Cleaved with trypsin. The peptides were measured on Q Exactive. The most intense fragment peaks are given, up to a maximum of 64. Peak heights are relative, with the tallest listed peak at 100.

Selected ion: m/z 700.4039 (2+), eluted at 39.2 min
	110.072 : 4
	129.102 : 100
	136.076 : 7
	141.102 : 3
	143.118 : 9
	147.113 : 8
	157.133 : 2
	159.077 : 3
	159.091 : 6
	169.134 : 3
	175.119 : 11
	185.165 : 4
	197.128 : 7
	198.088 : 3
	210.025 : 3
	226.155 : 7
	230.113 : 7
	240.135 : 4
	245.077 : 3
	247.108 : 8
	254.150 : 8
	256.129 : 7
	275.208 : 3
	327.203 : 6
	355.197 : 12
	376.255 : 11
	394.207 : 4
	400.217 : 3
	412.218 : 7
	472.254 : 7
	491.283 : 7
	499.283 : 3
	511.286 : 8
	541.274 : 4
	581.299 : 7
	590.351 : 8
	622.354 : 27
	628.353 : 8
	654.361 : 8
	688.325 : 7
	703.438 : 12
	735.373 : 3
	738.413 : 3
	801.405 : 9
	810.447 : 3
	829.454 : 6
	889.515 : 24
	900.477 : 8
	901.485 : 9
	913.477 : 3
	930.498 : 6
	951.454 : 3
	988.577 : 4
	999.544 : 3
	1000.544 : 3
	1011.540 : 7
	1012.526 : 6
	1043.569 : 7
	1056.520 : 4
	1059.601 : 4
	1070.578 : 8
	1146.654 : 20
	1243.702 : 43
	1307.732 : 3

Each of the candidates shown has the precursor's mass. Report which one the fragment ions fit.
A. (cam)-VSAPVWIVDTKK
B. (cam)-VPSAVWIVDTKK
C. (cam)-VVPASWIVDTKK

The answer is B. Matches among the b and y ions: 13 for A, 15 for B and 11 for C.

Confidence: 90%
Peak labels: 129.102 -> a1 | 1243.702 -> y11 | 622.354 -> y11 2+ | 889.515 -> y7 | 1146.654 -> y10 | 703.438 -> y6 | 355.197 -> internal-PSAV | 376.255 -> y3 | 654.361 -> internal-PSAVWI | 590.351 -> y5 | 511.286 -> b5 | 147.113 -> y1 | 254.150 -> b2 | 256.129 -> internal-PSA | 491.283 -> y4 | 226.155 -> a2 | 412.218 -> b4 | 159.091 -> imm W | 988.577 -> y8 | 394.207 -> b4-H2O | 541.274 -> internal-PSAVW | 810.447 -> b7 | 275.208 -> y2 | 159.077 -> internal-SA